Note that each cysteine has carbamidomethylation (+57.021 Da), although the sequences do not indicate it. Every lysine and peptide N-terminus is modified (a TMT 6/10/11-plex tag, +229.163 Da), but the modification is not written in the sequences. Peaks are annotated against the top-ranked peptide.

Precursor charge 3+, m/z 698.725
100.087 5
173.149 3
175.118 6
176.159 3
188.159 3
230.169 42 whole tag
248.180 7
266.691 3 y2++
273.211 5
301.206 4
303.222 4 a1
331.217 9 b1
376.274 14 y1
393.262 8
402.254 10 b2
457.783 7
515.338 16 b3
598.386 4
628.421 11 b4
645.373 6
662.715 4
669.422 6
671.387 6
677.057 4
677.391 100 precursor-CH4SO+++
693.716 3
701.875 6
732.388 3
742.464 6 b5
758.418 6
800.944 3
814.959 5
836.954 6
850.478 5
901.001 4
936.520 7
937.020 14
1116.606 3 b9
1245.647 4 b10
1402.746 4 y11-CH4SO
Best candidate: TALINSTGEEVAM(+15.99)RK (confidence 99%)
PTMs: oxidation on M13
Calculated monoisotopic mass: 2093.1556 Da
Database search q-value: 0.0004
Protein's organism: Mus musculus
Precursor neutral mass: 2093.153 Da
Residues whose order the peaks leave open: S6-E9, V11-M13

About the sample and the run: The sample originates from Mus musculus. Sample details: material: primary lung fibroblasts; tmt channels: control, hypoosmotic, hyperosmotic, low temperature, high temperature (duplicates) mixed in one run. The peptides come from proteins digested with trypsin. Fragmentation: HCD; instrument: Q Exactive.